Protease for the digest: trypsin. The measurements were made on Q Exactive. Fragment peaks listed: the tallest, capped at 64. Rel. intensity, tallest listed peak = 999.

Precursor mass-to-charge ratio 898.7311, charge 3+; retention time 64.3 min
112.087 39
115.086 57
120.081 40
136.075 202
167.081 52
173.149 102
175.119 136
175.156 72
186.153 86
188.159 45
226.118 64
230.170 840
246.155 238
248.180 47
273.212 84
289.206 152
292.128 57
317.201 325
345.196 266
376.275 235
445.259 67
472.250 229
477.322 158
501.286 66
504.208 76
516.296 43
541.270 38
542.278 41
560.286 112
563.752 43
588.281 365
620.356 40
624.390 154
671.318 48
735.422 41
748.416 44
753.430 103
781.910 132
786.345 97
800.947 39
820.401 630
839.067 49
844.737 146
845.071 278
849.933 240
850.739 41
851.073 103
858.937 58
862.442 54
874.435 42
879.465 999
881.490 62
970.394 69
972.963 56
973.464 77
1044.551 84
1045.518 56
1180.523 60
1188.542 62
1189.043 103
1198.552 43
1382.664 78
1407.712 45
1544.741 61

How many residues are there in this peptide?
Peptide length = 17 residues.

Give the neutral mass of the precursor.
(m/z − 1.00728) × 3 = 2693.171 Da.

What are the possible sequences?
(+229.16)-DQDM(+15.99)DS(+79.97)DRAYQYQEFTK(+229.16)
Certainty: 85%
Runners-up: (+229.16)-DQDM(+15.99)DSDRAY(+79.97)QYQEFTK(+229.16) (15%)
Localization is not certain.

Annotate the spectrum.
imm(R-NH3) 112.09 | imm(F) 120.08 | imm(Y) 136.08 | intact tag 230.17 | a1 317.20 | b1 345.20 | y1 376.28 | a2 445.26 | y2 477.32 | a3 560.29 | b3 588.28 | y3 624.39 | b4-CH4SO 671.32 | y4-H2O 735.42 | y4 753.43 | y10 2+ 781.91 | b5-CH4SO 786.35 | y5 881.49 | y6 1044.55